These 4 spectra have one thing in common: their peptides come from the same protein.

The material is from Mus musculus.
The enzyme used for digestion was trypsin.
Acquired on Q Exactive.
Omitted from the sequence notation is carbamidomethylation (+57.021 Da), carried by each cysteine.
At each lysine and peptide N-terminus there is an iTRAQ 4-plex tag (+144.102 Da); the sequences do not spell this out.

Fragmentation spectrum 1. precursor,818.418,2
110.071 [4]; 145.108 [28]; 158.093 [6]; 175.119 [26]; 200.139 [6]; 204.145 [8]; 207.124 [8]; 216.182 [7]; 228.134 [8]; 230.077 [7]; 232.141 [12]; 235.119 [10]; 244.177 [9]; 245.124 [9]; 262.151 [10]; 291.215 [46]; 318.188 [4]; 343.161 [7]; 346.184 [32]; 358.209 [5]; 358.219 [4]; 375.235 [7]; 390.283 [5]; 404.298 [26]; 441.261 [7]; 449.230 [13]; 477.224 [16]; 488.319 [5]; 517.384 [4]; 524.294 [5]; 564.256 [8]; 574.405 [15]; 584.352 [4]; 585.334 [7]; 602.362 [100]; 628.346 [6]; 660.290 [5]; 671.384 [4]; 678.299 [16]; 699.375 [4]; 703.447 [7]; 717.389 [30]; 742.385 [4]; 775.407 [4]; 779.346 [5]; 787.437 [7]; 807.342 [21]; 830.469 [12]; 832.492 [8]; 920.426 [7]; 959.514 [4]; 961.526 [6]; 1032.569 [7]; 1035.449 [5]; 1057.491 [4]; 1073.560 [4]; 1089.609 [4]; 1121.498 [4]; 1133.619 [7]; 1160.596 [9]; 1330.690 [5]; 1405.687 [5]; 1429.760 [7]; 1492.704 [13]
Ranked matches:
1) SGGMSNELNNIISR (prob. 0.99)
Peak annotations: 145.11 [cleaved tag] | 158.09 [y1-17] | 175.12 [y1] | 200.14 [int. LN-28] | 204.15 [a1] | 228.13 [int. LN] | 232.14 [b1] | 245.12 [y2-17] | 262.15 [y2] | 318.19 [a3] | 346.18 [b3] | 358.21 [y3-17] | 375.24 [y3] | 449.23 [a4] | 477.22 [b4] | 488.32 [y4] | 564.26 [b5] | 584.35 [y5-18] | 585.33 [y5-17] | 602.36 [y5] | 660.29 [b6-18] | 678.30 [b6] | 699.38 [y6-17] | 779.35 [a7] | 807.34 [b7] | 920.43 [b8]

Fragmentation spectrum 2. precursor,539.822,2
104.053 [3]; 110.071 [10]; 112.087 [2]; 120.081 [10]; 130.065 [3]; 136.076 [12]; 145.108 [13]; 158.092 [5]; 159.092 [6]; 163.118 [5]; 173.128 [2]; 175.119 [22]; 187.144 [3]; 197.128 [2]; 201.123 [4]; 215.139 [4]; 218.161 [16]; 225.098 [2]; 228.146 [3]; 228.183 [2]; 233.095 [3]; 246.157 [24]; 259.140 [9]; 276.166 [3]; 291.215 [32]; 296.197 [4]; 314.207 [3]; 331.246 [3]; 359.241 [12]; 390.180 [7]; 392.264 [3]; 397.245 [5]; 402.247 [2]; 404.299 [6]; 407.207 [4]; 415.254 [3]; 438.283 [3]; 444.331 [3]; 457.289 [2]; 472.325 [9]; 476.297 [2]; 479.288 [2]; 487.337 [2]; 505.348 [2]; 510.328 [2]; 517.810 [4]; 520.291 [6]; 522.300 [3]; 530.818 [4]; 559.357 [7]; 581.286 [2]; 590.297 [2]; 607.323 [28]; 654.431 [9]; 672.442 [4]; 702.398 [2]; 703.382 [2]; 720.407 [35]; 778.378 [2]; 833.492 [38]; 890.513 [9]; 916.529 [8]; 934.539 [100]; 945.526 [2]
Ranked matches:
1) TILSLMTR (prob. 0.99)
Peak annotations: 104.05 [imm. M] | 112.09 [imm. R-17] | 145.11 [cleaved tag] | 158.09 [y1-17] | 173.13 [int. LS-28] | 175.12 [y1] | 201.12 [int. LS] | 218.16 [a1] | 233.10 [int. MT] | 246.16 [b1] | 259.14 [y2-17] | 276.17 [y2] | 296.20 [int. ILS-18] | 314.21 [int. ILS] | 331.25 [a2] | 359.24 [b2] | 390.18 [y3-17] | 407.21 [y3] | 444.33 [a3] | 472.33 [b3] | 520.29 [y4] | 530.82 [precursor-18^2] | 559.36 [b4] | 590.30 [y5-17] | 607.32 [y5] | 654.43 [b5-18] | 672.44 [b5] | 702.40 [y6-18] | 703.38 [y6-17] | 720.41 [y6] | 833.49 [y7]

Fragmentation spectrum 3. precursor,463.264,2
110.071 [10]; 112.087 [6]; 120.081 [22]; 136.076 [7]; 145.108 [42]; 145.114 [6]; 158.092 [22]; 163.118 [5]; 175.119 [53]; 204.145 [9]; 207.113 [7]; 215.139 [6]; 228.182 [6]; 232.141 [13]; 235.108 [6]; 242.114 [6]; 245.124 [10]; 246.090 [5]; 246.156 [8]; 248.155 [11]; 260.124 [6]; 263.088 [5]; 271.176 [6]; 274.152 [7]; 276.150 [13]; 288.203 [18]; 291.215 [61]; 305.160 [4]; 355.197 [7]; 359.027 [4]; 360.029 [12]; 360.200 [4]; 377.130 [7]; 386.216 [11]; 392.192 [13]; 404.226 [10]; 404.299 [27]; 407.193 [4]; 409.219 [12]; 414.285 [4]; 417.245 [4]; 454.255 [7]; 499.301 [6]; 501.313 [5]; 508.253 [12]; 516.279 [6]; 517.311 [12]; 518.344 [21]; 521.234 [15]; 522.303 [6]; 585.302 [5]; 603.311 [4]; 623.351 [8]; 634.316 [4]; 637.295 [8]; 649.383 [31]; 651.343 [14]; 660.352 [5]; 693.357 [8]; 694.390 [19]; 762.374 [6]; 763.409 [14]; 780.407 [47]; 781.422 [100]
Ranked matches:
1) SATLFSR (prob. 0.99)
Peak annotations: 112.09 [imm. R-17] | 120.08 [imm. F] | 145.11 [cleaved tag] | 158.09 [y1-17] | 175.12 [y1] | 204.15 [a1] | 232.14 [b1] | 245.12 [y2-17] | 386.22 [b3-18] | 392.19 [y3-17] | 404.23 [b3] | 409.22 [y3] | 454.26 [precursor-18^2] | 499.30 [b4-18] | 517.31 [b4] | 522.30 [y4] | 623.35 [y5] | 694.39 [y6]

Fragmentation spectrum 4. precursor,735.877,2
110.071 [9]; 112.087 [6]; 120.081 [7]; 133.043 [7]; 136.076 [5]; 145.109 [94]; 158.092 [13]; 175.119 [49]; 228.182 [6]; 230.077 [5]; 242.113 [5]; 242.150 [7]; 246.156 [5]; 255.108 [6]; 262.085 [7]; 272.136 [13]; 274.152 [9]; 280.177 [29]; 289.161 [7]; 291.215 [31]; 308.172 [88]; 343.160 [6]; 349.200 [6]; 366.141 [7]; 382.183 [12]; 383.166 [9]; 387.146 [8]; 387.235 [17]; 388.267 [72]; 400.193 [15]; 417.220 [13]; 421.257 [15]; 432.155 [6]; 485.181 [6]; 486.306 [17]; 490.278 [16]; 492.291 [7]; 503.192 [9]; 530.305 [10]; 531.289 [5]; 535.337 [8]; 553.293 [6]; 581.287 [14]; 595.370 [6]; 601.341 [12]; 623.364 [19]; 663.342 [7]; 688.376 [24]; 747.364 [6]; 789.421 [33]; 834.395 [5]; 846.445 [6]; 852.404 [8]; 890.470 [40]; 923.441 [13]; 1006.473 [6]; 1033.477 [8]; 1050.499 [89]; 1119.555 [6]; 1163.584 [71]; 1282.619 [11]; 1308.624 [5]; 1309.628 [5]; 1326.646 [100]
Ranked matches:
1) YICTTSAIQNR (prob. 0.99)
Peak annotations: 112.09 [imm. R-17] | 133.04 [imm. C(cam)] | 136.08 [imm. Y] | 145.11 [cleaved tag] | 158.09 [y1-17] | 175.12 [y1] | 242.15 [int. IQ] | 262.09 [int. CT] | 272.14 [y2-17] | 280.18 [a1] | 289.16 [y2] | 308.17 [b1] | 400.19 [y3-17] | 417.22 [y3] | 421.26 [b2] | 530.31 [y4] | 553.29 [a3] | 581.29 [b3] | 601.34 [y5] | 688.38 [y6] | 789.42 [y7] | 852.40 [b6-18] | 890.47 [y8] | 923.44 [b7-18] | 1033.48 [y9-17] | 1050.50 [y9] | 1163.58 [y10]

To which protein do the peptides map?
ATP-citrate synthase (Acly, Q91V92).

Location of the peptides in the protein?
YICTTSAIQNR (18-28), TILSLMTR (322-329), SATLFSR (479-485), SGGMSNELNNIISR (653-666).

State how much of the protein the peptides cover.
The covered part amounts to 40 of 1091 residues (4%).